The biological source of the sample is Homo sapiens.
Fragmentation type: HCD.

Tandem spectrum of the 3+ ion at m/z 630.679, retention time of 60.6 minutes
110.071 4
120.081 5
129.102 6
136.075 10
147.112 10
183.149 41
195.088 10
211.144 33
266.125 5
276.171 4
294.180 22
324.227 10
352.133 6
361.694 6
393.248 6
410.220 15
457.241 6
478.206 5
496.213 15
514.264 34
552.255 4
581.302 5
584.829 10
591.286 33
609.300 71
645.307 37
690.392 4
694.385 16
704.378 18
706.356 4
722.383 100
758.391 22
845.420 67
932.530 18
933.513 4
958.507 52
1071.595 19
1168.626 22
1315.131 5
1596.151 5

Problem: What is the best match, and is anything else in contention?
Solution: GHAETLLPLLSLMGYFK
Conf.: 99%
Also possible: none

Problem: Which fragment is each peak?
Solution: 110.071 immonium H, 120.081 immonium F, 129.102 y1-H2O, 136.075 immonium Y, 147.112 y1, 183.149 internal LP-CO, 195.088 b2, 211.144 internal LP, 266.125 b3, 276.171 y2-H2O, 294.180 y2, 324.227 internal LLP, 352.133 internal MGY, 361.694 b7++, 410.220 b8++, 457.241 y3, 478.206 b5-H2O, 496.213 b5, 514.264 y4, 581.302 a6, 584.829 y10++, 591.286 b6-H2O, 609.300 b6, 645.307 y5, 694.385 a7, 704.378 b7-H2O, 722.383 b7, 758.391 y6, 845.420 y7, 932.530 b9, 958.507 y8, 1071.595 y9, 1168.626 y10

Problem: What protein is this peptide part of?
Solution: Multiple inositol polyphosphate phosphatase 1 (MINPP1, Q9UNW1), residues 369 to 385.